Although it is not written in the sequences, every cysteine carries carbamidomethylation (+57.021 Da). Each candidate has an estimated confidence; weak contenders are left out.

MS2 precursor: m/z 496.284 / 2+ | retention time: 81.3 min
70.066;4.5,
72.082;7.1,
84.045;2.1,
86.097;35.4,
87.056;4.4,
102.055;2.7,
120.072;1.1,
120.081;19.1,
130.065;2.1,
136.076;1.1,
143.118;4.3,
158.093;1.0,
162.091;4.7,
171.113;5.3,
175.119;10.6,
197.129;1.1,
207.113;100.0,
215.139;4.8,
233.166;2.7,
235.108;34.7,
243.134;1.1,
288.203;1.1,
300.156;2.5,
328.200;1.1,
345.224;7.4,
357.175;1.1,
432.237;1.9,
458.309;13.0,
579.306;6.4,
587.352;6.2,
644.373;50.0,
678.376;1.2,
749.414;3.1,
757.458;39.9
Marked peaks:
m/z 175.119: y1 +R
m/z 288.203: y2 +I
m/z 345.224: y3 +G
m/z 458.309: y4 +L
m/z 587.352: y5 +E
m/z 644.373: y6 +G
m/z 757.458: y7 +L
m/z 235.108: b2 +SF
m/z 158.093: y1-NH3
m/z 328.200: y3-NH3
m/z 207.113: a2
m/z 143.118: int LG-CO
m/z 171.113: int LG
m/z 215.139: int EL-CO
m/z 243.134: int EL
m/z 300.156: int LGE
m/z 357.175: int GELG
m/z 84.045: immonium E-H2O
m/z 86.097: immonium L/I
m/z 102.055: immonium E
m/z 120.081: immonium F
Top hit: SFLGELGIR (confidence 0.99)
Formula: C45H74N12O13 | Theoretical neutral mass: 990.5498 Da | Matched intensity: 89% | Cleavages seen: 7 of 8 | Observed mass: 990.553 Da

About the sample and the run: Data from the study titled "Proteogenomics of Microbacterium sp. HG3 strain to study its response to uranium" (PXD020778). The sample originates from Microbacterium sp. Sample details: strain: HG3. Cleaved with trypsin. The measurements were made on Q Exactive HF.